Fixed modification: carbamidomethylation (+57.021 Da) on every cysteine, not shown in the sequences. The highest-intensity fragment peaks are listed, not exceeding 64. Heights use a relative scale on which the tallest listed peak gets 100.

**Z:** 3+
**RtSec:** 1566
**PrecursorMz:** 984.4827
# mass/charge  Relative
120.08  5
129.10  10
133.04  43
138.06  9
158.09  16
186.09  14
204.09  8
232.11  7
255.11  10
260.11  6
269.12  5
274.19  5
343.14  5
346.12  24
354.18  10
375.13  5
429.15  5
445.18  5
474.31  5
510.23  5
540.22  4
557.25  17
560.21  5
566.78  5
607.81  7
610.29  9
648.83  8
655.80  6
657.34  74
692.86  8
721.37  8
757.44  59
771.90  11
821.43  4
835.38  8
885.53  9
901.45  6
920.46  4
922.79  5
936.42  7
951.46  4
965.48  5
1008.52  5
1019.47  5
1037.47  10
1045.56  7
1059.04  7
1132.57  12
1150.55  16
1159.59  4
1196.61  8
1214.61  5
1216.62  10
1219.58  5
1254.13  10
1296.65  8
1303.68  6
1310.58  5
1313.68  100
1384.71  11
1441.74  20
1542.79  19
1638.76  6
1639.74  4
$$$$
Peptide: NACVDKFTTLCVTGAPGNCKPWSLRV, probability 99%
Calculated monoisotopic mass: 2950.4252 Da | Precursor error: +0.4 ppm | Share of listed intensity explained: 86% | Bond coverage: 21 of 25 | Neutral mass: 2950.426 Da
Interpreted peaks: 274.19 is y2 | 474.31 is y4 | 757.44 is y6 | 885.53 is y7 | 1045.56 is y8 | 1159.59 is y9 | 1216.62 is y10 | 1313.68 is y11 | 657.34 is y11++ | 1384.71 is y12 | 692.86 is y12++ | 1441.74 is y13 | 721.37 is y13++ | 1542.79 is y14 | 771.90 is y14++ | 821.43 is y15++ | 901.45 is y16++ | 1008.52 is y18++ | 1059.04 is y19++ | 1132.57 is y20++ | 1196.61 is y21++ | 1254.13 is y22++ | 922.79 is y24+++ | 186.09 is b2 | 346.12 is b3 | 445.18 is b4 | 560.21 is b5 | 835.38 is b7 | 936.42 is b8 | 1037.47 is b9 | 1150.55 is b10 | 1310.58 is b11 | 655.80 is b11++ | 1638.76 is b15 | 1296.65 is y11-NH3 | 648.83 is y11-NH3++ | 1019.47 is b9-H2O | 510.23 is b9-H2O++ | 566.78 is b10-H2O++ | 158.09 is a2 | 232.11 is int CV-CO | 260.11 is int CV | 269.12 is int PGN | 375.13 is int CVD | 429.15 is int PGNC | 557.25 is int PGNCK | 120.08 is imm(F) | 133.04 is imm(C(cam))

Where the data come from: Digestion protease: trypsin. The instrument in this experiment was Orbitrap Exploris 480.